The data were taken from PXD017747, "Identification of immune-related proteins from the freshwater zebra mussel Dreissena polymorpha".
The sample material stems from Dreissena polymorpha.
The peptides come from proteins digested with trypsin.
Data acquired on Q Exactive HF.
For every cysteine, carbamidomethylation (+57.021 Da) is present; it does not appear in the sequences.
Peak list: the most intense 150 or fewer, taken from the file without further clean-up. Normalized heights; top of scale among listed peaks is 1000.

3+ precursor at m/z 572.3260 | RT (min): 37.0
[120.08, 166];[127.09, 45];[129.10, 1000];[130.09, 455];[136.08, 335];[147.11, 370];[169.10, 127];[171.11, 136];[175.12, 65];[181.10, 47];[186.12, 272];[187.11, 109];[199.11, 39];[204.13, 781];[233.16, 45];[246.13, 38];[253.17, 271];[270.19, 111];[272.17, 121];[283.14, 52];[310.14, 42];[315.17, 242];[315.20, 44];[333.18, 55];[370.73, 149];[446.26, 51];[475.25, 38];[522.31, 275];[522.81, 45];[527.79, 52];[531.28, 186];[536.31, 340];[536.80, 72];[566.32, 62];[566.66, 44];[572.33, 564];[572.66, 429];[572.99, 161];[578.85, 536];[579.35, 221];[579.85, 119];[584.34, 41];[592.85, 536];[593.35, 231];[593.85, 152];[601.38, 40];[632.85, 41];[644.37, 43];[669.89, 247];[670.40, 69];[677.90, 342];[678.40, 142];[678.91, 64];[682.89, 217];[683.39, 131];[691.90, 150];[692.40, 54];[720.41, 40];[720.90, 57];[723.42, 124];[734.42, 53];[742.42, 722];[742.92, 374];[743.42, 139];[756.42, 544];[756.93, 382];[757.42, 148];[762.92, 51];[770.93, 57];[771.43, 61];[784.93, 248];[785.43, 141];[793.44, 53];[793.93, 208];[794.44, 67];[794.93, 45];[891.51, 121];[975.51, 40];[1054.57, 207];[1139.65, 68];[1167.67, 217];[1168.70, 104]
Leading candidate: LRLSNRPAYLPTEGK
How sure: very high, 99%
Next best: none in contention
Monoisotopic mass: 1713.9526 Da; Mass error: +2.1 ppm; Bond coverage: 7 of 14; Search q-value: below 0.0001
Interpreted peaks:
b2-NH3++: 127.09
y1-H2O+: 129.10
y1-NH3+: 130.09
imm. Y: 136.08
y1+: 147.11
internal PA: 169.10
internal PT-CO: 171.11
internal PT-H2O: 181.10
y2-H2O+: 186.12
y2-NH3+: 187.11
internal PT: 199.11
y2+: 204.13
b2-NH3+: 253.17
b2+: 270.19
y3-H2O+: 315.17
y3+: 333.18
b6++: 370.73
b8-NH3++: 446.26
internal YLPT: 475.25
b9-NH3++: 527.79
y5+: 531.28
b9++: 536.31
p+++: 572.33
p+++ isotope: 572.66
p+++ 2nd isotope: 572.99
b10++: 592.85
b10++ isotope: 593.35
b10++ 2nd isotope: 593.85
b11-NH3++: 632.85
y6+: 644.37
b12-H2O++: 682.89
b12++: 691.90
b12++ isotope: 692.40
b6-NH3+: 723.42
b13++: 756.42
b13++ isotope: 756.93
b14++: 784.93
b14++ isotope: 785.43
b8-NH3+: 891.51
y9+: 975.51
b9-NH3+: 1054.57
b10-NH3+: 1167.67